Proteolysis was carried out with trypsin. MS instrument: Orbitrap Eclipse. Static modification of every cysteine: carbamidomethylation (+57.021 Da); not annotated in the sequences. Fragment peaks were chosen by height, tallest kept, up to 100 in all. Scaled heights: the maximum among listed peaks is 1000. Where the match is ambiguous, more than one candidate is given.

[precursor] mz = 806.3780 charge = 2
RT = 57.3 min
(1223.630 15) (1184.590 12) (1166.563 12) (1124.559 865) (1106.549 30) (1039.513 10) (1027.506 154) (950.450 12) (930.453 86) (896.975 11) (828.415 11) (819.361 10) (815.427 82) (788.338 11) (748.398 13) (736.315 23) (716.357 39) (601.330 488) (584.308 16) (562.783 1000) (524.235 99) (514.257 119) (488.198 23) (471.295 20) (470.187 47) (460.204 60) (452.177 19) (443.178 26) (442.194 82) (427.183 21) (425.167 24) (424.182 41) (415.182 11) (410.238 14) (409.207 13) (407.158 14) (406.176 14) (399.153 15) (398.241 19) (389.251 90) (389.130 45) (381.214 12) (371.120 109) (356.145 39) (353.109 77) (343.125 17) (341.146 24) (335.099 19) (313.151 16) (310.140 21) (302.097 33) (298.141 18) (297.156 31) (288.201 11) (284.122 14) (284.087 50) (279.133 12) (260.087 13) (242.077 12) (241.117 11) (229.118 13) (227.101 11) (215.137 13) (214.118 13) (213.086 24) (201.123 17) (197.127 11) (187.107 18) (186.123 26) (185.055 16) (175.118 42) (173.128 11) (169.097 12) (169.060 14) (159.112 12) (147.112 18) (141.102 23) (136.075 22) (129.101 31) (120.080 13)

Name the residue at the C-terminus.
Arginine (R).

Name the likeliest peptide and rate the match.
  EGDSVPPDVDPDTIR [0.99]

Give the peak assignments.
internal SV-CO	159.112
b2-H2O	169.060
internal SV-H2O	169.097
y1	175.118
internal SV	187.107
internal VP	197.127
internal PD	213.086
internal TI	215.137
internal GDS-H2O	242.077
internal GDS	260.087
b3-H2O	284.087
y2	288.201
b3	302.097
internal PPD	310.140
b4-H2O	371.120
internal SVPP	381.214
b4	389.130
y3	389.251
internal VPPD	409.207
internal PDVD	427.183
a5	460.204
b5-H2O	470.187
b5	488.198
y9++	514.257
internal PPDVD	524.235
y10++	562.783
y5-NH3	584.308
y5	601.330
y6	716.357
y7	815.427
y8	930.453
y9	1027.506
y10-H2O	1106.549
y10	1124.559
y11	1223.630

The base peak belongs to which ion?
Ion: y10++. m/z: 562.783. Corresponds to the last 10 residues (PPDVDPDTIR), charge 2+.

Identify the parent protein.
Sister chromatid cohesion protein 1 (KIW84_050274, A0A9D4WI47, Pisum sativum), residues 194 to 208.

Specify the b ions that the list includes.
b3, b4 and b5.

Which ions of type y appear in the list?
y1, y2, y3, y5, y6, y7, y8, y9, y10 and y11.